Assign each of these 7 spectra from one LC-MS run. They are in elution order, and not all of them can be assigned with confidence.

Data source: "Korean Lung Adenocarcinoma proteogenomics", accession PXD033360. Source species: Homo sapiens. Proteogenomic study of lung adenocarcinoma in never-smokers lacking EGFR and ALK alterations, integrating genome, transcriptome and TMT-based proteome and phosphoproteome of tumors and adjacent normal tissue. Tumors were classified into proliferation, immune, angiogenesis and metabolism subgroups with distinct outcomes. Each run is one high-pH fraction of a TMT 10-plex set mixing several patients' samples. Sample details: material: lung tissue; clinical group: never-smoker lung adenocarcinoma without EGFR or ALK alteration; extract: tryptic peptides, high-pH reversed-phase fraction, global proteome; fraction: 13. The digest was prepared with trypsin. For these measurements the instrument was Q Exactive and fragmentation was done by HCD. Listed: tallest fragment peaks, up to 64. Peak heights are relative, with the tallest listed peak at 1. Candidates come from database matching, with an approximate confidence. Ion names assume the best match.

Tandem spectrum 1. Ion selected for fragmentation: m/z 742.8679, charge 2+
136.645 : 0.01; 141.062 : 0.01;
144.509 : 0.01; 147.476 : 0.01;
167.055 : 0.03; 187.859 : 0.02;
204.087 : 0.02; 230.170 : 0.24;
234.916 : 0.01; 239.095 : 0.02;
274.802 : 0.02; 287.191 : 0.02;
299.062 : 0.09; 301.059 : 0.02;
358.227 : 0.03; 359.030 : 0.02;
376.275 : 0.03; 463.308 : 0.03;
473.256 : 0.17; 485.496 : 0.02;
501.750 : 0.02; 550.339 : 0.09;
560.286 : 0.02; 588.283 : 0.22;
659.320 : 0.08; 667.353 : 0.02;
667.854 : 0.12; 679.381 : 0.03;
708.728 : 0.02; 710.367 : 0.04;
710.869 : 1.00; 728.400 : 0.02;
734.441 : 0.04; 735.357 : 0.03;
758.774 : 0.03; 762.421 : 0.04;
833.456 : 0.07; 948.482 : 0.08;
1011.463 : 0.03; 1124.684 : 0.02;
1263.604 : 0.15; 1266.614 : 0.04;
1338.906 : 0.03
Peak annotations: [(230.170, "intact tag"), (287.191, "b1"), (358.227, "b2"), (376.275, "y1"), (463.308, "y2"), (473.256, "b3"), (550.339, "y3"), (560.286, "a4"), (588.283, "b4"), (659.320, "b5"), (679.381, "y4"), (710.869, "p-CH4SO++"), (762.421, "y5-CH4SO"), (833.456, "y6-CH4SO"), (948.482, "y7-CH4SO")]
What it could be:
1) [+229.1629]-GADDAM[+15.9949]ESSK[+229.1629] [firm, 99%]
Calculated mass: 1483.7230 Da
Intensity explained: 70%
Source protein: Atlastin-3 (ATL3, Q6DD88)
Residues: 14-23
Residues whose order the peaks leave open: none

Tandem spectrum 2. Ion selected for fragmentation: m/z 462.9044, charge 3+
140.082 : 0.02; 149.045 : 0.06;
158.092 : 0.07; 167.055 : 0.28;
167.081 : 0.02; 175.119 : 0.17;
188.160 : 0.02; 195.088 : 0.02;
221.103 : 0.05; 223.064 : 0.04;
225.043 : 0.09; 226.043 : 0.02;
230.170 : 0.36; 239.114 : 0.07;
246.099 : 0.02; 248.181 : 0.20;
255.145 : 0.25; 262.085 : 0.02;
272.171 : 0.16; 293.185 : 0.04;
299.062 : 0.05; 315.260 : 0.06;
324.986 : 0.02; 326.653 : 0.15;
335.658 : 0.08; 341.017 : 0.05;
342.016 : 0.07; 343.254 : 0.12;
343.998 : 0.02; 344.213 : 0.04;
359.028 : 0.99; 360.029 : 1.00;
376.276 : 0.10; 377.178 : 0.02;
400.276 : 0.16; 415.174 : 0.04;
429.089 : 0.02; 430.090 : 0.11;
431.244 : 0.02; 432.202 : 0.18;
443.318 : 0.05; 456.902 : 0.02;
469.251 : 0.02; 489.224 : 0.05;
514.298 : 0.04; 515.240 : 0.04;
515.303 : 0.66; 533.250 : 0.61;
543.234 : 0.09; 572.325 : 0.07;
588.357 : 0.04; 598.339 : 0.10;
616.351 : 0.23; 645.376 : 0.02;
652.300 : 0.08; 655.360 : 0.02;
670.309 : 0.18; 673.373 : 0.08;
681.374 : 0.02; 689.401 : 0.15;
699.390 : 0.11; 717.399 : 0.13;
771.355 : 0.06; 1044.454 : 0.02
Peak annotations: [(158.092, "y1-NH3"), (175.119, "y1"), (221.103, "internal TH-H2O"), (230.170, "intact tag"), (239.114, "internal TH"), (255.145, "y2-NH3"), (262.085, "internal TC[+57.0215]"), (272.171, "y2"), (315.260, "a1"), (326.653, "y5-H2O++"), (335.658, "y5++"), (343.254, "b1"), (377.178, "y6-H2O++"), (400.276, "b2"), (415.174, "y3-NH3"), (432.202, "y3"), (456.902, "p-H2O+++"), (469.251, "b7-H2O++"), (515.240, "y4-H2O"), (515.303, "b3"), (533.250, "y4"), (588.357, "a4"), (598.339, "b4-H2O"), (616.351, "b4"), (652.300, "y5-H2O"), (670.309, "y5"), (689.401, "a5"), (699.390, "b5-H2O"), (717.399, "b5"), (771.355, "y6"), (1044.454, "y9")]
What it could be:
1) [+229.1629]-LGDTTHTC[+57.0215]PR [firm, 99%]
Calculated mass: 1385.6924 Da
Intensity explained: 54%
Source protein: Immunoglobulin heavy constant gamma 3 (IGHG3, P01860)
Residues: 104-113
Residues whose order the peaks leave open: none

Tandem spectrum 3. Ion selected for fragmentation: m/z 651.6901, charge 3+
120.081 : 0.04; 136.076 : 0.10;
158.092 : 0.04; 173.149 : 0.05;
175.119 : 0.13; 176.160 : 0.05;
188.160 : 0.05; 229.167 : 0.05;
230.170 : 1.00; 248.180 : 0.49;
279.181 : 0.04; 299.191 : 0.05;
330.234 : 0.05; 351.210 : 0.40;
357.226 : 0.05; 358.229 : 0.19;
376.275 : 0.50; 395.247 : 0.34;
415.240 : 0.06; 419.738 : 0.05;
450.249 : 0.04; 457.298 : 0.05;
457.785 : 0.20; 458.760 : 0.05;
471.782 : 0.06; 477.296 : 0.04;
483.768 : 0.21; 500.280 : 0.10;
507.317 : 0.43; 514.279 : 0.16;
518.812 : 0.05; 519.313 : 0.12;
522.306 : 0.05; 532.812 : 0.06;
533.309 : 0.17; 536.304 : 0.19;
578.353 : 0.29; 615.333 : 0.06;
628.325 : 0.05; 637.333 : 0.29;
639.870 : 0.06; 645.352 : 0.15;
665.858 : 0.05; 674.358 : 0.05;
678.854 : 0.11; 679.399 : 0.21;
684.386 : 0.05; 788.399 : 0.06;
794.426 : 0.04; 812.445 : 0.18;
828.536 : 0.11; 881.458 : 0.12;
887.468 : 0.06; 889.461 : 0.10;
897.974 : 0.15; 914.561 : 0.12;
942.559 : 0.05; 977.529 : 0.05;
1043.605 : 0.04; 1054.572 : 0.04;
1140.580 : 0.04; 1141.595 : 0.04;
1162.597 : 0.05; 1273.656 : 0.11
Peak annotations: [(230.170, "intact tag"), (351.210, "b4++"), (376.275, "y1"), (415.240, "b6++"), (471.782, "b7++"), (507.317, "y2"), (536.304, "b8++"), (578.353, "y3"), (628.325, "b10-H2O++"), (637.333, "b10++"), (645.352, "p-H2O+++"), (678.854, "b11-H2O++"), (679.399, "y4"), (684.386, "b4-NH3"), (794.426, "y5"), (812.445, "b6-NH3"), (881.458, "y6"), (914.561, "a7"), (942.559, "b7"), (1054.572, "b8-NH3"), (1141.595, "b9-NH3"), (1162.597, "y9-H2O"), (1273.656, "b10")]
What it could be:
1) [+229.1629]-LRSDAGLESDTAMK[+229.1629] with an M+1 precursor [firm, 99%]
Calculated mass: 1951.0450 Da
Intensity explained: 54%
Source protein: Nucleolar RNA helicase 2 (DDX21, Q9NR30)
Residues: 5-18
Residues whose order the peaks leave open: L1-D4, A5-G6

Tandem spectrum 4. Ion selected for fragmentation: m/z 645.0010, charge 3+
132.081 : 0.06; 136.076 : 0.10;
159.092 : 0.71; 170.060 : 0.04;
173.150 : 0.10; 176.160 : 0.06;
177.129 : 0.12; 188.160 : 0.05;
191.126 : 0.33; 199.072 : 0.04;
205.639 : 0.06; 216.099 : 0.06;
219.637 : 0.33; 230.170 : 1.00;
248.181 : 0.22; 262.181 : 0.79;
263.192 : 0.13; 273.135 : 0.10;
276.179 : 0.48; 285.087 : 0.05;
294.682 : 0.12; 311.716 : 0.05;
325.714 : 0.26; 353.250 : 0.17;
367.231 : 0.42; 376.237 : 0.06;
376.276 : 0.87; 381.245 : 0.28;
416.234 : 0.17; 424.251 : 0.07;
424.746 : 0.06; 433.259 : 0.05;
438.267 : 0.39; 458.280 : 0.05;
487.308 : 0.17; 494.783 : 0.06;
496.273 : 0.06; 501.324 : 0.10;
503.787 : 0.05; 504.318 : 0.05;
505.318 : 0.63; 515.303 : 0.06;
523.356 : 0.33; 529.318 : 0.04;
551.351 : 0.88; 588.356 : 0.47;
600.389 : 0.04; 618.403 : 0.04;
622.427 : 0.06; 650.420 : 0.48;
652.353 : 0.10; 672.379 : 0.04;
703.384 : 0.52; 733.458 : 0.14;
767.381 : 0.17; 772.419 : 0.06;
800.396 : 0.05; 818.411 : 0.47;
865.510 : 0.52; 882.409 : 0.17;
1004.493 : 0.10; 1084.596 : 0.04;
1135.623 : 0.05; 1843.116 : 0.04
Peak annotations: [(159.092, "Imm-W"), (230.170, "intact tag"), (325.714, "b4++"), (367.231, "b1"), (376.237, "b5++"), (376.276, "y1"), (424.251, "b2"), (424.746, "b6-NH3++"), (433.259, "b6++"), (487.308, "y2-H2O"), (505.318, "y2"), (588.356, "y3-CH4SO"), (622.427, "a4"), (650.420, "b4"), (652.353, "y3"), (703.384, "y4-CH4SO"), (733.458, "b5-H2O"), (767.381, "y4"), (818.411, "y5-CH4SO"), (865.510, "b6"), (882.409, "y5"), (1004.493, "y6-CH4SO")]
What it could be:
1) [+229.1629]-HGIITNWDDM[+15.9949]EK[+229.1629] [firm, 99%]
Calculated mass: 1931.9817 Da
Intensity explained: 54%
Residues whose order the peaks leave open: none

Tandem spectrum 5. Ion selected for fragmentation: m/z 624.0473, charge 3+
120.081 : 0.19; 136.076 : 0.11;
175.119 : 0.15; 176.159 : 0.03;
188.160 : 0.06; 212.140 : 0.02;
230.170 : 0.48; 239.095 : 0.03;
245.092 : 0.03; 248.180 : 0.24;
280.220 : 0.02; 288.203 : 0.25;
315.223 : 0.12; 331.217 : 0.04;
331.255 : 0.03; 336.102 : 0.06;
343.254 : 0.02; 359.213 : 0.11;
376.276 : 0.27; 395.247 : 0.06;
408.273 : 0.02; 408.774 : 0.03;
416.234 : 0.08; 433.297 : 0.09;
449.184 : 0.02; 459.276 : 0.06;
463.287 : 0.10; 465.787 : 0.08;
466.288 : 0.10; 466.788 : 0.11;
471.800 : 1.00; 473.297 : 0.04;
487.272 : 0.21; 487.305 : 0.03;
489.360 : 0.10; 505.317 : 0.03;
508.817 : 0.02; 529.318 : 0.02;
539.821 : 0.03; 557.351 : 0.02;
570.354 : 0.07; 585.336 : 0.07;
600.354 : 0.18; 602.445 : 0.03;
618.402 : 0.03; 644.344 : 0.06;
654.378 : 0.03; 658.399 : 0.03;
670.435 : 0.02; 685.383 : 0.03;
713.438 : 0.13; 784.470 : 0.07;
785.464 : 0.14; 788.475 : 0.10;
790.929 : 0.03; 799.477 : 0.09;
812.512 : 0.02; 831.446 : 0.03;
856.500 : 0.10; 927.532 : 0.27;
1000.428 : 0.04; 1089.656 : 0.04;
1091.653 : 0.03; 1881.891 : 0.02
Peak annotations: [(230.170, "intact tag"), (331.217, "a1"), (359.213, "b1"), (376.276, "y1"), (416.234, "b2"), (459.276, "a3"), (463.287, "y6-NH3++"), (471.800, "y6++"), (487.272, "b3"), (489.360, "y2"), (529.318, "y7++"), (600.354, "b4"), (618.402, "y3"), (713.438, "b5"), (812.512, "b6"), (927.532, "b7")]
What it could be:
1) [+229.1629]-EGAIIVDPARELK[+229.1629] with an M+1 precursor [firm, 99%]
Calculated mass: 1868.1137 Da
Intensity explained: 50%
Source protein: Protein unc-45 homolog A (UNC45A, Q9H3U1)
Residues: 280-292
Residues whose order the peaks leave open: P8-R10

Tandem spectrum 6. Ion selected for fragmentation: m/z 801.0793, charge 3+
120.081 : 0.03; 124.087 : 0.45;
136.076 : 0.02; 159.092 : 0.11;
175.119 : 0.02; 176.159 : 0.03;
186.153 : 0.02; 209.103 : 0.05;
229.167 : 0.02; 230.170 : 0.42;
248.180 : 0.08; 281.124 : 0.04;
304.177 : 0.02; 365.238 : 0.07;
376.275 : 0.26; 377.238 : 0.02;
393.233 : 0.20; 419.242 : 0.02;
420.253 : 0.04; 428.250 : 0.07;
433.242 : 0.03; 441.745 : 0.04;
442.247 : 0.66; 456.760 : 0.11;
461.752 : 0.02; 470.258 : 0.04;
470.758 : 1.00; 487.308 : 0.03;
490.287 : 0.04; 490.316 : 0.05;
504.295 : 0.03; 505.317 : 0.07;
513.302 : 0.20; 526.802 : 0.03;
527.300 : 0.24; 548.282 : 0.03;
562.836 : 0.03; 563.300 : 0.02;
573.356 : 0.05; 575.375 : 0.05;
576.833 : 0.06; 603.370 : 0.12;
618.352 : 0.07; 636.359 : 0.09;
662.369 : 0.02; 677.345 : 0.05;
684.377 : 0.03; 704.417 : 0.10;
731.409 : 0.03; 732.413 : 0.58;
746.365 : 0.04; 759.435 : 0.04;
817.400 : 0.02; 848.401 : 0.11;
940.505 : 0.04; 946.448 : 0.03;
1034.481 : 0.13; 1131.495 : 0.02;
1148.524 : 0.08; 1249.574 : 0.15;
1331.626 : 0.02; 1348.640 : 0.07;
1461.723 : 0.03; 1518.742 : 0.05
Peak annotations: [(136.076, "Imm-Y"), (159.092, "Imm-W"), (230.170, "intact tag"), (365.238, "a1"), (376.275, "y1"), (393.233, "b1"), (487.308, "y2-H2O"), (490.287, "b2"), (505.317, "y2"), (575.375, "a3"), (576.833, "b8++"), (603.370, "b3"), (618.352, "y3-H2O"), (636.359, "y3"), (684.377, "b10++"), (704.417, "a4"), (732.413, "b4"), (848.401, "y5"), (1034.481, "y6"), (1131.495, "y7-NH3"), (1148.524, "y7"), (1249.574, "y8")]
What it could be:
1) [+229.1629]-YPIEHGIITNWD[-18.0106]DMEK[+229.1629] [tentative, 45%]
2) [+229.1629]-YPIEHGIITNWDD[-18.0106]MEK[+229.1629] [tentative, 45%]
These differ only in where the modification sits.

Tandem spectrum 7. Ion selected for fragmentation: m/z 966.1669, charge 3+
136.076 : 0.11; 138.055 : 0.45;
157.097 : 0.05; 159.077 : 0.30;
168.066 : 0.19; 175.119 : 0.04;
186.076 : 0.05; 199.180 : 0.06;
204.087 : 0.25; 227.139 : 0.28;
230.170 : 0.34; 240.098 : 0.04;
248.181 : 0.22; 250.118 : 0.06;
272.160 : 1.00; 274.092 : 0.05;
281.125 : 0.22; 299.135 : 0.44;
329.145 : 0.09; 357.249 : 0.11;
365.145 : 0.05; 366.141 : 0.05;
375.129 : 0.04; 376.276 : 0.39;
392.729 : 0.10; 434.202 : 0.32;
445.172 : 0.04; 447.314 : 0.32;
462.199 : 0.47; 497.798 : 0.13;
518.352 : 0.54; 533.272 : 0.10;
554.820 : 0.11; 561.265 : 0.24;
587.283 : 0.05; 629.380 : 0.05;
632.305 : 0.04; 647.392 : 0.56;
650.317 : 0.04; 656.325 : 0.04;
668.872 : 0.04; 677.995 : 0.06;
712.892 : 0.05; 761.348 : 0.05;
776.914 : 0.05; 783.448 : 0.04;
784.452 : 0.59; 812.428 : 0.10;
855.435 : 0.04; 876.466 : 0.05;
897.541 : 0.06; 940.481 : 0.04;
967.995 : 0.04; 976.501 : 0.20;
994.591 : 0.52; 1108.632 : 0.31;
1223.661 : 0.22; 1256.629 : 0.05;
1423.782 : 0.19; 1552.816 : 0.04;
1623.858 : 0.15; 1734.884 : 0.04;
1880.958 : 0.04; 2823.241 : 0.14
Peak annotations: [(136.076, "Imm-Y"), (159.077, "b2"), (230.170, "intact tag"), (272.160, "b3"), (281.125, "internal PSN-H2O"), (299.135, "internal PSN"), (329.145, "internal AEQ"), (365.145, "internal SNY"), (376.276, "y1"), (392.729, "y5++"), (447.314, "y2"), (462.199, "internal PSNY"), (497.798, "y7++"), (518.352, "y3"), (554.820, "y8++"), (561.265, "internal PSNYV"), (629.380, "y4-H2O"), (632.305, "internal PSNYVA"), (647.392, "y4"), (668.872, "y10++"), (776.914, "y12++"), (784.452, "y5"), (812.428, "y13++"), (876.466, "y14++"), (897.541, "y6"), (967.995, "y16-NH3++"), (976.501, "y16++"), (994.591, "y7"), (1108.632, "y8"), (1223.661, "y9"), (1256.629, "y21++"), (1423.782, "y11"), (1552.816, "y12"), (1623.858, "y13"), (1734.884, "y14-NH3"), (1880.958, "y15")]
What it could be:
1) TGLIPSNYVAEQAESIDNPLHEAAK[+229.1629] [firm, 99%]
Calculated mass: 2895.4817 Da
Intensity explained: 74%
Source protein: Osteoclast-stimulating factor 1 (OSTF1, Q92882)
Residues: 58-82
Residues whose order the peaks leave open: T1-G2, P5-V9